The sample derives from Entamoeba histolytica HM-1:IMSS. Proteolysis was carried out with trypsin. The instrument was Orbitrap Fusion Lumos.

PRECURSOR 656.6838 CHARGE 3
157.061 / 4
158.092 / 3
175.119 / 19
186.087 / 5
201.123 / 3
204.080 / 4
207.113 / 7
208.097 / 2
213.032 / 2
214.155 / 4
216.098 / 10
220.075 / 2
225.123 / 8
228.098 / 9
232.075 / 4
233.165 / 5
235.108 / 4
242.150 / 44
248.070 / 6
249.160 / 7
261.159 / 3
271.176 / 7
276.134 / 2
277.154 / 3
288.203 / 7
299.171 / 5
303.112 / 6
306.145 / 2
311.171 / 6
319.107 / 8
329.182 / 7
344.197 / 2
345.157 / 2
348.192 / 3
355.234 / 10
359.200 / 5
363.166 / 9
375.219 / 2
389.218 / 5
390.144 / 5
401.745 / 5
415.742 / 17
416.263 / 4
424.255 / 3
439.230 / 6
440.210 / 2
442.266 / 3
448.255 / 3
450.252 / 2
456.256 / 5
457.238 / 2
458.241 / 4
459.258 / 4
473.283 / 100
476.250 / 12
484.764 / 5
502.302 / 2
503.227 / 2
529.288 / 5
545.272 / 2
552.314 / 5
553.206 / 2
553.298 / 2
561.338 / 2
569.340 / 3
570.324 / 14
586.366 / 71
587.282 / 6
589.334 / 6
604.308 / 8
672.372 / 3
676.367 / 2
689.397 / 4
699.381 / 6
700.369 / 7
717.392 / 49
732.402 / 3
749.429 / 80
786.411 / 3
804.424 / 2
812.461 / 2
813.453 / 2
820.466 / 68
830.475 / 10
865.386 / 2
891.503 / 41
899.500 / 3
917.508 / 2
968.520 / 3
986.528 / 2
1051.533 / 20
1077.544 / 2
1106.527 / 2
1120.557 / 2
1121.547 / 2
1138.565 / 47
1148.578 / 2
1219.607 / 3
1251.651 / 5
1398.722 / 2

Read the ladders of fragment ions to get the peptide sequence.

The 3+ precursor at m/z 656.6838 corresponds to a neutral mass of 1967.030 Da.

Starting from water plus a proton (19.018), the y series reads from the C-terminus:
y1 175.119: +156.101 = R
y2 288.203: +113.084 = L/I
y3 416.263: +128.060 = Q
y4 473.283: +57.020 = G
y5 586.366: +113.083 = L/I
y6 749.429: +163.063 = Y
y7 820.466: +71.037 = A
y8 891.503: +71.037 = A
y9 1051.533: +160.030 = C(+57.02)
y10 1138.565: +87.032 = S
y11 1251.651: +113.086 = L/I
y12 1398.722: +147.071 = F
Final y -> MH+: 569.31 = a gap of unknown composition

The b series goes from the N-terminus, and its starting value is a proton (1.007):
b2 242.150: +241.143 = a gap that fits L/I + Q (order open)
b3 355.234: +113.084 = L/I
b4 442.266: +87.032 = S
b5 570.324: +128.058 = Q
b6 717.392: +147.068 = F
b7 830.475: +113.083 = L/I
b8 917.508: +87.033 = S
b9 1077.544: +160.036 = C(+57.02)
b10 1148.578: +71.034 = A
b11 1219.607: +71.029 = A

What the steps support is (241.143 Da)LSQFLSC[Carbamidomethyl]AAYLGQLR; they leave the rest open. L is written for L/I.

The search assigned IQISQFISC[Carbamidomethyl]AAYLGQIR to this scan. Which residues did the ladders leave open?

241.143: IQ, 241.143 by calculation
The whole peptide comes to 1967.030 Da, against 1967.030 measured.

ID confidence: 0.99
Marked peaks: y1-NH3 = 158.092, y1 = 175.119, internal GQ = 186.087, internal IS = 201.123, internal C[Carbamidomethyl]A-CO = 204.080, internal AY-CO = 207.113, a2 = 214.155, internal SQ = 216.098, internal SC[Carbamidomethyl]-CO = 220.075, b2-NH3 = 225.123, internal C[Carbamidomethyl]A = 232.075, internal FI-CO = 233.165, internal AY = 235.108, b2 = 242.150, internal SC[Carbamidomethyl] = 248.070, internal YL-CO = 249.160, internal FI = 261.159, y2-NH3 = 271.176, internal QF = 276.134, internal YL = 277.154, y2 = 288.203, internal LGQ = 299.171, internal C[Carbamidomethyl]AA = 303.112, internal AAY = 306.145, internal QIS-H2O = 311.171, internal SC[Carbamidomethyl]A = 319.107, internal QIS = 329.182, internal SQF-H2O = 345.157, internal FIS = 348.192, b3 = 355.234, internal SQF = 363.166, y6(2+) = 375.219, internal QFI = 389.218, internal SC[Carbamidomethyl]AA = 390.144, y3 = 416.263, b4-H2O = 424.255, b4 = 442.266, y4-NH3 = 456.256, internal QISQ = 457.238, y4 = 473.283, internal ISQF = 476.250, b5-H2O = 552.314, b5-NH3 = 553.298, y5-NH3 = 569.340, b5 = 570.324, y5 = 586.366, a6 = 689.397, b6-H2O = 699.381, b6-NH3 = 700.369, b6 = 717.392, y6-NH3 = 732.402, y6 = 749.429, b7-H2O = 812.461, b7-NH3 = 813.453, y7 = 820.466, b7 = 830.475, y8 = 891.503, b8-H2O = 899.500, b8 = 917.508, y9 = 1051.533, b9 = 1077.544, y10-H2O = 1120.557, y10-NH3 = 1121.547, y10 = 1138.565, b10 = 1148.578, b11 = 1219.607, y11 = 1251.651, y12 = 1398.722